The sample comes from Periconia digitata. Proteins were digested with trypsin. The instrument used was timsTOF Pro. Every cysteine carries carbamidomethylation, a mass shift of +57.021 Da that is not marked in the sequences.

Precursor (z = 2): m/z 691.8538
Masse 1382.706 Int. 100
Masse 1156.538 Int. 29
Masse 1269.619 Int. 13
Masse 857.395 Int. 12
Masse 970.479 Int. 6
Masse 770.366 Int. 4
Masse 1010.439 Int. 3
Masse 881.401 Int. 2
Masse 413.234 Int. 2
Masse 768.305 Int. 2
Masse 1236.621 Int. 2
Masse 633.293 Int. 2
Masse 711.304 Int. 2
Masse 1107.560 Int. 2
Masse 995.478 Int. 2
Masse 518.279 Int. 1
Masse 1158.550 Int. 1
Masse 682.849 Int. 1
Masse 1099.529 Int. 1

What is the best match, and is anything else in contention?
IIGELSHDELEK
ID confidence: 0.99

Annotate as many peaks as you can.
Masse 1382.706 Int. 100 precursor
Masse 1156.538 Int. 29 y10
Masse 1269.619 Int. 13 y11
Masse 857.395 Int. 12 y7
Masse 970.479 Int. 6 y8
Masse 770.366 Int. 4 y6
Masse 1010.439 Int. 3 n/a
Masse 881.401 Int. 2 n/a
Masse 413.234 Int. 2 b4
Masse 768.305 Int. 2 n/a
Masse 1236.621 Int. 2 b11
Masse 633.293 Int. 2 y5
Masse 711.304 Int. 2 n/a
Masse 1107.560 Int. 2 b10
Masse 995.478 Int. 2 n/a
Masse 518.279 Int. 1 y4
Masse 1158.550 Int. 1 n/a
Masse 682.849 Int. 1 precursor-H2O++
Masse 1099.529 Int. 1 y9

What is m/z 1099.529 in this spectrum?
At m/z 1099.529: y9, corresponding to the last 9 residues (ELSHDELEK), charge 1+.

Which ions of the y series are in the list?
y4, y5, y6, y7, y8, y9, y10 and y11.

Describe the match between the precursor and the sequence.
Referenced to the computed m/z of 691.8617, the error is -11.5 ppm.